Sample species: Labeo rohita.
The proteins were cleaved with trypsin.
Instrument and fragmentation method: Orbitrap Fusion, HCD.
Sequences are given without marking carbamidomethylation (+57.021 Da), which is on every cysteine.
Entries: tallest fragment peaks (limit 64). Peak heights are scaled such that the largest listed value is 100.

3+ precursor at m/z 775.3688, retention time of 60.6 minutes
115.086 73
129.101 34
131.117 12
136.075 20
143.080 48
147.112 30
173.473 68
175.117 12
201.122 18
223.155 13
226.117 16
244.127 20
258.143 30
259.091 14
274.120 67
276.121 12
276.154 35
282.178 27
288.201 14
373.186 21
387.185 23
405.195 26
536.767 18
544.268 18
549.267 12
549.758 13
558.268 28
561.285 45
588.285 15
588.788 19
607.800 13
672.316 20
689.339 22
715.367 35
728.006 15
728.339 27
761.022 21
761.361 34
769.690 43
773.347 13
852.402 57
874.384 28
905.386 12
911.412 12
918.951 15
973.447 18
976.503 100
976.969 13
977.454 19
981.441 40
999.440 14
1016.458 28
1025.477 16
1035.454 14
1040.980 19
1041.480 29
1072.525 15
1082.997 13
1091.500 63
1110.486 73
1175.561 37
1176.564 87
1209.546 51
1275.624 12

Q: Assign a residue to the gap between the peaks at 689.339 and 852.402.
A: They sit 163.063 apart, and that matches tyrosine (Y) (residue mass 163.063).

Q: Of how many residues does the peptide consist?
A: Number of residues: 19.

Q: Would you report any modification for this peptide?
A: Yes, modified as follows: carbamylation on the N-terminus.

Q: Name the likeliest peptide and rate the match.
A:
1. [+43.0058]-VTEDERDKVVEEYQGVEEK: 0.85

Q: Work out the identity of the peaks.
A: a_1 at 115.086, y_1-H2O at 129.101, Y immonium at 136.075, b_1 at 143.080, y_1 at 147.112, b_2-H2O at 226.117, b_2 at 244.127, y_2-H2O at 258.143, int EE at 259.091, y_2 at 276.154, y_3-H2O at 387.185, y_3 at 405.195, b_9-H2O 2+ at 549.267, b_9-NH3 2+ at 549.758, b_9 2+ at 558.268, y_5 at 561.285, b_10 2+ at 607.800, b_11 2+ at 672.316, y_6 at 689.339, y_18 3+ at 728.006, y_18 3+ M+1 at 728.339, precursor-NH3 3+ at 769.690, b_6 at 773.347, y_7 at 852.402, y_15 2+ at 918.951, y_8 at 981.441, b_8-NH3 at 999.440, b_8 at 1016.458, y_17 2+ at 1040.980, y_17 2+ M+1 at 1041.480, y_18-NH3 2+ at 1082.997, y_18 2+ at 1091.500, y_9 at 1110.486, y_10 at 1209.546